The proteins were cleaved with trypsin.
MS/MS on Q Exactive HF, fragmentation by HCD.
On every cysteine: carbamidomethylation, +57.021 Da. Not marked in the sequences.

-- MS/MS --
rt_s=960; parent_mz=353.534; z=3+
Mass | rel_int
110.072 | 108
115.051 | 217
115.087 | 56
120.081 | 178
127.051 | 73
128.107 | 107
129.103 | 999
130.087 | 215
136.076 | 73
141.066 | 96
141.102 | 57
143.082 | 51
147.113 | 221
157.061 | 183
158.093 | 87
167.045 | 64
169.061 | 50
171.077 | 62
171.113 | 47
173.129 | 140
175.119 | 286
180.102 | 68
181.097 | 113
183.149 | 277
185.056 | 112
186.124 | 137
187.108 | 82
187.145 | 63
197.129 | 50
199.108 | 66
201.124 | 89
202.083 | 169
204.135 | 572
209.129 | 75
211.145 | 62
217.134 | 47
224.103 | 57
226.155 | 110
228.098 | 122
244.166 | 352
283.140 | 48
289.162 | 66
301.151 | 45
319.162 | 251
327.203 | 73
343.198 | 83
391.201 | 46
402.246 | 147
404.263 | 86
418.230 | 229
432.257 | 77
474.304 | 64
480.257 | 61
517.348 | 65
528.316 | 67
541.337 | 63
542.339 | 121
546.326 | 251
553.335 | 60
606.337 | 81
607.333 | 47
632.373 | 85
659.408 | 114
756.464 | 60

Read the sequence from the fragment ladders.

Since the precursor at m/z 353.534 has charge 3+, its neutral mass is 1057.580 Da.

y series, C-terminal end first, starting from the mass of water plus a proton (19.018):
y1 147.113: +128.095 = K
y2 204.135: +57.022 = G
y3 319.162: +115.027 = D
y4 418.230: +99.068 = V
y5 546.326: +128.096 = K
y6 659.408: +113.082 = L/I
y7 756.464: +97.056 = P
Last y ion to MH+: 302.12 = an open gap

Result: <302.12>PLKVDGK, incomplete where a mass is shown. L is written for L/I.

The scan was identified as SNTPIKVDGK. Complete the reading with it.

302.12 = SNT (calculated 302.123)
Its calculated mass is 1057.577 Da, and the precursor gives 1057.580.

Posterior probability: 99%
Explained peaks: 129.103 y1-H2O+, 130.087 y1-NH3+, 147.113 y1+, 185.056 b2-NH3+, 186.124 y2-H2O+, 187.108 y2-NH3+, 202.083 b2+, 204.135 y2+, 301.151 y3-H2O+, 319.162 y3+, 343.198 int KVD, 418.230 y4+, 528.316 y5-H2O+, 546.326 y5+, 553.335 int PIKVD, 659.408 y6+, 756.464 y7+